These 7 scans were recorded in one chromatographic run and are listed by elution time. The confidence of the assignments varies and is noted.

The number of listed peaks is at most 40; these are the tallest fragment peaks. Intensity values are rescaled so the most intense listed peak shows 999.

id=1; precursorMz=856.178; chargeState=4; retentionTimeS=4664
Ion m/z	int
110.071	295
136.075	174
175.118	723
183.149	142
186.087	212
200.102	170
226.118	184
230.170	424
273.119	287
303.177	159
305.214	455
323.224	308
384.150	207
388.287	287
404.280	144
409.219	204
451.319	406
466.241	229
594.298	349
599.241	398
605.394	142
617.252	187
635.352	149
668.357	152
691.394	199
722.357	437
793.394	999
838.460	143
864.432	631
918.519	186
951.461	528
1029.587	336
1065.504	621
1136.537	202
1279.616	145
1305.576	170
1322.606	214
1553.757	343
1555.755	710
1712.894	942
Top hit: QSGQTDPLQK[+304.2071]EEVQAGVDAANSAAQQYQR
Confidence: 90%
Chemical formula: C136[13C]7H230N42[15N]2O53; Calculated mass: 3420.6830 Da; Explained intensity: 60%
Assigned peaks: 136.075: immonium Y; 175.118: y1+; 186.087: int GQ; 200.102: int QA; 273.119: b3+; 303.177: y2+; 305.214: tag ion; 384.150: b4-NH3+; 466.241: y3+; 594.298: y4+; 599.241: b6-H2O+; 617.252: b6+; 691.394: int K[+304.2071]EE; 722.357: y5+; 793.394: y6+; 864.432: y7+; 951.461: y8+; 1029.587: int PLQK[+304.2071]EE; 1065.504: y9+; 1136.537: y10+; 1305.576: y12-NH3+; 1322.606: y12+

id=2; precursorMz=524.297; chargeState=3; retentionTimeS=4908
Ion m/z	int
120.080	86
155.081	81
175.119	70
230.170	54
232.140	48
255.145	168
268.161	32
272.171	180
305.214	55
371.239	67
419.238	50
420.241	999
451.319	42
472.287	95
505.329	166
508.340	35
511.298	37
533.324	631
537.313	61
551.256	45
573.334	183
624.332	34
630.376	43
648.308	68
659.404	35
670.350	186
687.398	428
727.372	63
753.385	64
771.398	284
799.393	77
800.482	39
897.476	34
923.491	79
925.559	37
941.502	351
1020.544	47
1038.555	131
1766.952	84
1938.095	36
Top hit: [+304.2071]-DIPGLTD[-18.0106]TTVPR
Confidence: 70%
Next best: [+304.2071]-DIPGLT[-18.0106]DTTVPR [10%]; [+304.2071]-DIPGLTDT[-18.0106]TVPR [5%]
Protein: Small ribosomal subunit protein eS6 (Rps6, P62754); Taxon: Mus musculus
Assigned peaks for the leading candidate: 155.081: int PG; 175.119: y1+; 255.145: y2-NH3+; 272.171: y2+; 305.214: tag ion; 371.239: y3+; 420.241: b1+; 472.287: y4+; 505.329: a2+; 533.324: b2+; 573.334: y5+; 630.376: b3+; 659.404: a4+; 670.350: y6+; 687.398: b4+; 753.385: y7-H2O+; 771.398: y7+; 800.482: b5+; 923.491: y9-H2O+; 941.502: y9+; 1020.544: y10-H2O+; 1038.555: y10+

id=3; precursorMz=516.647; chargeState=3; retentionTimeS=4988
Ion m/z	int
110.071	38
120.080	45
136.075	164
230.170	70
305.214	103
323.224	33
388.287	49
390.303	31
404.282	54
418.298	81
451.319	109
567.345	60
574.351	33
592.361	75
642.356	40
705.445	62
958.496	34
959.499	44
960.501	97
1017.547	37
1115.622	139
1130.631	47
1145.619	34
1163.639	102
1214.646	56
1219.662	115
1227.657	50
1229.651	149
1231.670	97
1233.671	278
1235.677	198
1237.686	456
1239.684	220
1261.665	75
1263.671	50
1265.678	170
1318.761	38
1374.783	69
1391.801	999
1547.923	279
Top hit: [+304.2071]-IISSIEQK[+304.2071] + a sodium ion in place of a proton (+21.982 Da) (site open)
Confidence: 40%
Assigned peaks: 305.214: tag ion; 390.303: a1+; 418.298: b1+; 451.319: y1+; 705.445: b4+; 1017.547: y6+; 1130.631: y7+; 1547.923: prec+

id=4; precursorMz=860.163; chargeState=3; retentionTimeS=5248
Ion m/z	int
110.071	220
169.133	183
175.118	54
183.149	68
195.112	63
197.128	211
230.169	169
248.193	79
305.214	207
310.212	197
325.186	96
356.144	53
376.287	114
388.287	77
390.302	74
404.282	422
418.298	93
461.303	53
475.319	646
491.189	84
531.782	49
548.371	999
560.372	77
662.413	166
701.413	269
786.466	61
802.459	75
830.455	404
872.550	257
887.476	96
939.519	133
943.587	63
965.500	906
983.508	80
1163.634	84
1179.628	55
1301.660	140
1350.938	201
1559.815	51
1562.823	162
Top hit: [+304.2071]-VAPEEH[+15.9949]PVLLTEAPLNPK[+304.2071]
Confidence: 75%
Assigned peaks: 110.071: immonium H; 169.133: int PV-CO; 197.128: int PV; 305.214: tag ion; 310.212: int PVL; 325.186: int PLN; 356.144: int PEE; 376.287: a1+; 404.282: b1+; 475.319: b2+; 531.782: b7-H2O++; 548.371: y2+; 662.413: y3+; 701.413: b4+; 802.459: a5+; 830.455: b5+; 872.550: y5+; 943.587: y6+; 965.500: b6-H2O+; 983.508: b6+; 1179.628: b8+

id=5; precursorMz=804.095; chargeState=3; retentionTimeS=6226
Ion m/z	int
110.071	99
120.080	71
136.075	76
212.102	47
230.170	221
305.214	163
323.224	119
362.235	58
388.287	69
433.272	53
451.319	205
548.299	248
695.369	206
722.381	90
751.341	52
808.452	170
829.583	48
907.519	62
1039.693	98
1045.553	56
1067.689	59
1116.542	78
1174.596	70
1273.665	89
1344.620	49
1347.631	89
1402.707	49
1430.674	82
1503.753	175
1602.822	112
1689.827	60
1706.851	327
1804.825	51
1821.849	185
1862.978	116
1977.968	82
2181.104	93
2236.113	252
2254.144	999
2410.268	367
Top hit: [+304.2071]-GADFLVTEVENGGSLGSK[+304.2071] with a sodium ion in place of a proton (+21.982 Da); the site is not settled
Confidence: 90%
Protein: Pyruvate kinase PKM (Pkm, P52480); Taxon: Mus musculus
Assigned peaks: 120.080: immonium F; 305.214: tag ion; 362.235: b1+; 433.272: b2+; 451.319: y1+; 548.299: b3+; 695.369: b4+; 808.452: b5+; 907.519: b6+; 1174.596: y9+; 1273.665: y10+; 1402.707: y11+; 1503.753: y12+; 1602.822: y13+; 1862.978: y15+; 2410.268: prec+

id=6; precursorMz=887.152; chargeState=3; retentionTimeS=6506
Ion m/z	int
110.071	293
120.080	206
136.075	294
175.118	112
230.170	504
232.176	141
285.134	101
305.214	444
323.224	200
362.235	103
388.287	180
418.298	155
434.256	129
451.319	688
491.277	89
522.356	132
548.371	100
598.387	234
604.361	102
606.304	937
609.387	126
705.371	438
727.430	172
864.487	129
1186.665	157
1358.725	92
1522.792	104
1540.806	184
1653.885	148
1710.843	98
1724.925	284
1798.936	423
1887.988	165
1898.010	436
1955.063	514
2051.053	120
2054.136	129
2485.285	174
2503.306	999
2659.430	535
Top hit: [+304.2071]-GEDVPLTEQTVSQVLQSAK[+304.2071] and a sodium ion in place of a proton (+21.982 Da), position not fixed by the fragments
Confidence: 40%
Assigned peaks: 305.214: tag ion; 362.235: b1+; 451.319: y1+; 491.277: b2+; 522.356: y2+; 606.304: b3+; 609.387: y3+; 705.371: b4+; 1710.843: b13+; 1955.063: y15+; 2051.053: b16+; 2054.136: y16+; 2659.430: prec+

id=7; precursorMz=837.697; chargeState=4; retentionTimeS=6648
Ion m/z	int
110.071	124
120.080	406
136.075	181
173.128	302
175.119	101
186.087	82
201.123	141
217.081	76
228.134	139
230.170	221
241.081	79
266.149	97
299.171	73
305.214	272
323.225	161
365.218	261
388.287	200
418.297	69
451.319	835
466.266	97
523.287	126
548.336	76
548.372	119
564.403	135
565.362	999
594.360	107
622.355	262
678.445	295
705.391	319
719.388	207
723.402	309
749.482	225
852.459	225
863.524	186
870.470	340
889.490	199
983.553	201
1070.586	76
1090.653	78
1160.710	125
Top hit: TVPPAVTGVTFLSGGQSEEEASINLNAINK[+304.2071]
Confidence: 90%
Chemical formula: C140[13C]7H240N36[15N]2O50; Calculated mass: 3346.7581 Da; Explained intensity: 64%; Protein: Fructose-bisphosphate aldolase A (Aldoa, P05064); Taxon: Mus musculus
Assigned peaks: 120.080: immonium F; 173.128: a2+; 186.087: int GQ; 201.123: b2+; 217.081: int SE; 228.134: int IN; 266.149: int PPA; 299.171: int LNA; 305.214: tag ion; 365.218: int VPPA; 451.319: y1+; 466.266: b5+; 523.287: int PPAVTG; 548.336: y2-NH3+; 565.362: y2+; 678.445: y3+; 705.391: b8-H2O+; 723.402: b8+; 749.482: y4+; 863.524: y5+; 1070.586: b11+; 1090.653: y7+

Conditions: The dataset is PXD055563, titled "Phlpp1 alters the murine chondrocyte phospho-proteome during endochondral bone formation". Taxon: Mus musculus. Experimental condition: material: chondrocytes; extract: total protein (unenriched); fraction: 01. Peptides were generated by digestion with trypsin. Acquisition instrument: Orbitrap Fusion Lumos.